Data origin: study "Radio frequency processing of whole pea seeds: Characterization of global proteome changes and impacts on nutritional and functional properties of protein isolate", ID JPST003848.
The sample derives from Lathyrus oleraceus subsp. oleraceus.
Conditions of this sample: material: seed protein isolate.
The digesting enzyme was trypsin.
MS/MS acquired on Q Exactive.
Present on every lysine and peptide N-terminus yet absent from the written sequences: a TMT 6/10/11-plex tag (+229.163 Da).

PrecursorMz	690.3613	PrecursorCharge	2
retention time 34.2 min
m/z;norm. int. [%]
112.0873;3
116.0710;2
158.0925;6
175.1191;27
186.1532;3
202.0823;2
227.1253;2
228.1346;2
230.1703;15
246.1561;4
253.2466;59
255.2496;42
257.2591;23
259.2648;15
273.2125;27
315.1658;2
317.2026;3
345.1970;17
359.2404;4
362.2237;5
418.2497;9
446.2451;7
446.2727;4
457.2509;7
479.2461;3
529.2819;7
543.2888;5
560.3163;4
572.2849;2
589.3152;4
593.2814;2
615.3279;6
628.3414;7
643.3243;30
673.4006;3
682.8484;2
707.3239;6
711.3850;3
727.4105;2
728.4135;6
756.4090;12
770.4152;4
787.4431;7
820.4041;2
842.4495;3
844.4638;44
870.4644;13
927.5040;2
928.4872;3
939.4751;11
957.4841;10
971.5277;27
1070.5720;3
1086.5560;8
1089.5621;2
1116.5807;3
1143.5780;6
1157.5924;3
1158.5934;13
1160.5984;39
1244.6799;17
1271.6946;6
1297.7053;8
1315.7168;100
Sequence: DTM(ox)NINSLAR (firm)
Modified residues: oxidation on M3 | Molecular formula: C53[13C]4H99N16[15N]O20S | Explained intensity: 30% | Backbone bonds with an ion: 9 of 9 | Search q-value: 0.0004 | Neutral mass: 1378.708 Da | Order taken from the database: none
Identified fragments: 112.0873 [immonium R-NH3], 158.0925 [y1-NH3+], 175.1191 [y1+], 230.1703 [whole tag], 246.1561 [y2+], 317.2026 [a1+], 345.1970 [b1+], 359.2404 [y3+], 418.2497 [a2+], 446.2451 [b2+], 446.2727 [y4+], 529.2819 [b3-CH4SO+], 543.2888 [y5-NH3+], 560.3163 [y5+], 593.2814 [b3+], 643.3243 [b4-CH4SO+], 673.4006 [y6+], 707.3239 [b4+], 756.4090 [b5-CH4SO+], 770.4152 [y7-NH3+], 787.4431 [y7+], 820.4041 [b5+], 957.4841 [b7-CH4SO+], 971.5277 [y9-CH4SO+], 1070.5720 [b8-CH4SO+]